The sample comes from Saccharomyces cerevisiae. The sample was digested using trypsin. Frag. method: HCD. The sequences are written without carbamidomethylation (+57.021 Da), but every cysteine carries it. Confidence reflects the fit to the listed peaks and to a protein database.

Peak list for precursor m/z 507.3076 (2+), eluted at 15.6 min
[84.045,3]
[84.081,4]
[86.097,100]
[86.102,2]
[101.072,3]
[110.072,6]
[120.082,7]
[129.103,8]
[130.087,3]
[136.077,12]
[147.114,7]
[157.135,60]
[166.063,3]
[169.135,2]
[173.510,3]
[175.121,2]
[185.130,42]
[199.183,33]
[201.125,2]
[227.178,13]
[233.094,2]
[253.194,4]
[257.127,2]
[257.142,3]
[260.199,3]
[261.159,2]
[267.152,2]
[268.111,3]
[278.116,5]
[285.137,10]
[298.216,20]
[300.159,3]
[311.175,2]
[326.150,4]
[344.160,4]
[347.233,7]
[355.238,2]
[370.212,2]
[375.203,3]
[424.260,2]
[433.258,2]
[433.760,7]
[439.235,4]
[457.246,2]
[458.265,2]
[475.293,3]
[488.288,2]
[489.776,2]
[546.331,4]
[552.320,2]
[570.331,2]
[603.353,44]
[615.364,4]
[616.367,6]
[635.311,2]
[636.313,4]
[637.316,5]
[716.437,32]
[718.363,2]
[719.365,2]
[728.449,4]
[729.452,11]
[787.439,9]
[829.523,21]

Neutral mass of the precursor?
1012.601 Da, obtained as 2 × (m/z − 1.00728).

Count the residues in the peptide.
Residues: 9.

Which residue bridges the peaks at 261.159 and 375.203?
The residue matching the gap of 114.044 is asparagine (N), residue mass 114.043.

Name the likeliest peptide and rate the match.
1. IIAIDINNK (confidence 0.99)

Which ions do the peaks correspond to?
{"86.097": "imm. L/I", "199.183": "a2+", "298.216": "b3+", "227.178": "b2+", "787.439": "y7+", "129.103": "y1-H2O+", "147.114": "y1+", "84.081": "imm. K-NH3", "375.203": "y3+", "130.087": "y1-NH3+", "300.159": "int AID", "488.288": "y4+", "261.159": "y2+"}